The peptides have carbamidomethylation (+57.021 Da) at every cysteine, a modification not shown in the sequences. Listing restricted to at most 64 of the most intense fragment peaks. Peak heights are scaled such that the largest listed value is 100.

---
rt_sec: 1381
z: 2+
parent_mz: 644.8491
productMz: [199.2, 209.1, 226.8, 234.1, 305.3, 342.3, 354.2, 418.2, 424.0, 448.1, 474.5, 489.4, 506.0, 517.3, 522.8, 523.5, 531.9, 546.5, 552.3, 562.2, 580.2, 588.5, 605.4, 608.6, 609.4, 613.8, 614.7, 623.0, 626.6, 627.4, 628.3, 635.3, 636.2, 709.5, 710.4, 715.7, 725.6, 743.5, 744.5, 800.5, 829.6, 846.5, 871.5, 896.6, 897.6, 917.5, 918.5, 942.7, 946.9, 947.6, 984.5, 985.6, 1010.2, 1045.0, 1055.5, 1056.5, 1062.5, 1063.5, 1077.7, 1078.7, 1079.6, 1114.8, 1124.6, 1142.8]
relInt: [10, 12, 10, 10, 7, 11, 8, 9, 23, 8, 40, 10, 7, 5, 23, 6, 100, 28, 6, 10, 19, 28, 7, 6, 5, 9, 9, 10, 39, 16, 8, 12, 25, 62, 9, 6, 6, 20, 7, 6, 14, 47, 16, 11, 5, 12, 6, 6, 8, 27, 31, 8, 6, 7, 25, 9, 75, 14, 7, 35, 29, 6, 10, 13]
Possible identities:
#1 LIDTHYGAIASK | 99%
Modified residues: none; Molecular formula: C58H93N15O18; Matched intensity: 62%; Bonds covered: 11 of 11; Measured neutral mass: 1287.684 Da; Order taken from the database: none
Interpreted peaks: y3 305.3; y5 489.4; y6 546.5; y7 709.5; y8 846.5; y8^2 424.0; y9 947.6; y9^2 474.5; y10 1062.5; y10^2 531.9; y11^2 588.5; b3 342.3; b6 743.5; b7 800.5; b8 871.5; b9 984.5; b10 1055.5; b11 1142.8; b6-18 725.6; b11-18 1124.6; a2 199.2; a5 552.3; prec-18^2 636.2; y7 M+1 710.4; b6 M+1 744.5; b9 M+1 985.6; b10 M+1 1056.5; y10 M+1 1063.5

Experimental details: Cells harvested by centrifugation; 100 µg total protein digested per sample; peptides separated into eight fractions, each analysed by LC-MS/MS on LTQ Orbitrap Elite. Sample conditions: organism: Thraustochytrium sp; strain: ATCC 26185; material: cells; treatment: NaCl 0 g/L. The sample was digested using trypsin. Fragmentation | CID. Fragments were measured at unit resolution, so match them within 0.5 m/z.